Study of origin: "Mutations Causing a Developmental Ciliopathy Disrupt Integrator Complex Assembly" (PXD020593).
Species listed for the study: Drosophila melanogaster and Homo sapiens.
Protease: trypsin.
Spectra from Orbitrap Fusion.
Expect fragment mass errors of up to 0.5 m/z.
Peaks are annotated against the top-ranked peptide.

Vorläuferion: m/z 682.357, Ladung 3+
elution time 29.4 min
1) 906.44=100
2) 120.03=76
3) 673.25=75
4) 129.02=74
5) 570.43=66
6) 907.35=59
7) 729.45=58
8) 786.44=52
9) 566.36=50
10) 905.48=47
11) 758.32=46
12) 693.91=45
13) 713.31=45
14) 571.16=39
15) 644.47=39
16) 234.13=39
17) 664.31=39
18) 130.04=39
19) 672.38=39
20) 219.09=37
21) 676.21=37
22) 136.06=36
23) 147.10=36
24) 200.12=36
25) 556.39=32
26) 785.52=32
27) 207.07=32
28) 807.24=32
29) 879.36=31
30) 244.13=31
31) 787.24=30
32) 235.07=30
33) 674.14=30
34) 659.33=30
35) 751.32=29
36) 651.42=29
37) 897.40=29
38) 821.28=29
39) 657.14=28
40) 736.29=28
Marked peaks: y_1 (147.10), y_2 (234.13), y_6 (659.33), y_7 (758.32), y_8 (905.48), y_10²⁺ (570.43), b_6 (736.29), b_7 (807.24), b_10²⁺ (571.16), b_11²⁺ (644.47), b_12²⁺ (693.91), b_13²⁺ (729.45), b_16-H2O²⁺ (897.40), b_8 or b_16²⁺ (906.44), imm(F) (120.03)
Candidate: C[Pyro-carbamidomethyl]VIEHNAVPHFVALLQSK 70%; anything else 30%
Neutral mass: 2044.049 Da